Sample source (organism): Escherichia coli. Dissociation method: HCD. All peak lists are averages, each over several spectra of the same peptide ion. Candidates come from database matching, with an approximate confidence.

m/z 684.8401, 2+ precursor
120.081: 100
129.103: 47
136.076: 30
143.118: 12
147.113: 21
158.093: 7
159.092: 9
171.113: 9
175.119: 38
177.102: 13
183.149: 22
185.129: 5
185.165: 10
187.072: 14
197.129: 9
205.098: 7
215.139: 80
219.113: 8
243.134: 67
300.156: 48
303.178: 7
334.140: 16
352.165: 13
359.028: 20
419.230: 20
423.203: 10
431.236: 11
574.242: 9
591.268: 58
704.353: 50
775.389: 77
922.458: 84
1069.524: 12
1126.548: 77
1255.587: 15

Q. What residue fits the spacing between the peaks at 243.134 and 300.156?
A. A gap of 57.022 fits glycine (G), residue mass 57.021.

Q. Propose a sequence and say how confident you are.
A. IEGFFAIC[Carbamidomethyl]QQR
Posterior probability: 99%
Could also be: none close

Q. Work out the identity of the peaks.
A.
120.08  immonium F
158.09  y_1-NH3
175.12  y_1
177.10  internal GF-CO
185.13  internal AI
187.07  internal EG
205.10  internal GF
215.14  a_2
219.11  internal FA
243.13  b_2
300.16  b_3
303.18  y_2
334.14  internal EGF
352.17  internal GFF
423.20  internal GFFA
431.24  y_3
574.24  y_4-NH3
591.27  y_4
704.35  y_5
775.39  y_6
922.46  y_7
1069.52  y_8
1126.55  y_9
1255.59  y_10